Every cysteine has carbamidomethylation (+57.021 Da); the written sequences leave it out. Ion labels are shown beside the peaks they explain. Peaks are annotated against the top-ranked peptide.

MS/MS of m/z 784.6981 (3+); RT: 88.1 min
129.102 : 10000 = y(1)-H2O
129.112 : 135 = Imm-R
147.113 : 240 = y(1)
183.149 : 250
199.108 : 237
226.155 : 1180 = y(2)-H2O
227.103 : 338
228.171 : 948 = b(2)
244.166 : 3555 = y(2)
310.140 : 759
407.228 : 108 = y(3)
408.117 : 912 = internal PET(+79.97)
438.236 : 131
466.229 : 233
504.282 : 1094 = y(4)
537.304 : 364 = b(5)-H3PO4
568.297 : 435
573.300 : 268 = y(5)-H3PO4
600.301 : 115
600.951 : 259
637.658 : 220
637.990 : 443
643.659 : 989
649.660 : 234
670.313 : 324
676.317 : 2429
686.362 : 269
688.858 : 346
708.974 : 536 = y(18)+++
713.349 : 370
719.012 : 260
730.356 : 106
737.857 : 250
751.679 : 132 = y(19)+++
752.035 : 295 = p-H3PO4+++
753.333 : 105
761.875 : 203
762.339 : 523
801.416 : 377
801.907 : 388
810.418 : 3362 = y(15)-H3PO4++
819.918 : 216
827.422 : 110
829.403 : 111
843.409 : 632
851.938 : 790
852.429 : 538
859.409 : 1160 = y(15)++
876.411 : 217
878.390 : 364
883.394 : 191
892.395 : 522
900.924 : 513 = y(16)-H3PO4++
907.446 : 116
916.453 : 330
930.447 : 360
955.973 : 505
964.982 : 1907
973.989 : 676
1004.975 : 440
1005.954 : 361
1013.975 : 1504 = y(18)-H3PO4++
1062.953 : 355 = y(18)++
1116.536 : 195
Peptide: VKPET(+79.97)PPRQSHSGSIS(+79.97)PYPK
Chance of being right: 60%
Other contenders: VKPET(+79.97)PPRQSHS(+79.97)GSISPYPK (prob. 15%); VKPET(+79.97)PPRQSHSGS(+79.97)ISPYPK (prob. 10%); VKPET(+79.97)PPRQS(+79.97)HSGSISPYPK (prob. 5%)
Source protein: Serine/arginine repetitive matrix protein 2 (SRRM2, Q9UQ35); Taxon: Homo sapiens

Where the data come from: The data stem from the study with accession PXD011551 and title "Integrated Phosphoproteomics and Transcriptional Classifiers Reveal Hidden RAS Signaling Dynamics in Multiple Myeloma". Origin (species): Homo sapiens. Sample details: health: multiple myeloma; strain: AMO-1; extract: phosphopeptide enrichment (Fe3+-IMAC). The protease used was trypsin. Spectra from Q Exactive Plus, fragmentation method HCD.